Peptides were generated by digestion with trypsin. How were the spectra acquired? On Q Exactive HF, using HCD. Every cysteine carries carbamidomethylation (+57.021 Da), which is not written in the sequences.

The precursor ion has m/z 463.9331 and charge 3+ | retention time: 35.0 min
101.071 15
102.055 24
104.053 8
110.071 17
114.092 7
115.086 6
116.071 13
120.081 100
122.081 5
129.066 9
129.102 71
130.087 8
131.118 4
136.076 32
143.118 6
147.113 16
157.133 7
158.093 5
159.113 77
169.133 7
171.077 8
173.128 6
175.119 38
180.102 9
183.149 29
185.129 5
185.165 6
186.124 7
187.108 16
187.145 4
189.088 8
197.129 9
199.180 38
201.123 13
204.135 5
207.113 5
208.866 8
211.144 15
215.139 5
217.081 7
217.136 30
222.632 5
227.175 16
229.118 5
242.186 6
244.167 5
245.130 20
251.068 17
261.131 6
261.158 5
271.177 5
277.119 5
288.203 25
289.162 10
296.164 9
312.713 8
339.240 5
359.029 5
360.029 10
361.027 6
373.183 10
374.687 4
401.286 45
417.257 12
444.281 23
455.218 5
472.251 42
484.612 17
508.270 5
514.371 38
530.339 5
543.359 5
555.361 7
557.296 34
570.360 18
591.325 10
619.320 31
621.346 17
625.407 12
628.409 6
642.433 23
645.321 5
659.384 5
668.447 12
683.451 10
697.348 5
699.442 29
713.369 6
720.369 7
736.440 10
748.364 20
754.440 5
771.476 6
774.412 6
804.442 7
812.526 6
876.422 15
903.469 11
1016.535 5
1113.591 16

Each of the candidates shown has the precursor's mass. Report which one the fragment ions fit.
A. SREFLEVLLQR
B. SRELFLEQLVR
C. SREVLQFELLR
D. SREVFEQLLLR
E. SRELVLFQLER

It is D, SREVFEQLLLR.

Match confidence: 99%
Matched peaks: 101.071 -> Imm-Q; 102.055 -> Imm-E; 120.081 -> Imm-F; 158.093 -> y1-NH3; 175.119 -> y1; 271.177 -> y2-NH3; 288.203 -> y2; 373.183 -> b3; 374.687 -> b6++; 401.286 -> y3; 472.251 -> b4; 514.371 -> y4; 591.325 -> a5; 619.320 -> b5; 625.407 -> y5-NH3; 642.433 -> y5; 720.369 -> a6; 748.364 -> b6; 754.440 -> y6-NH3; 771.476 -> y6; 876.422 -> b7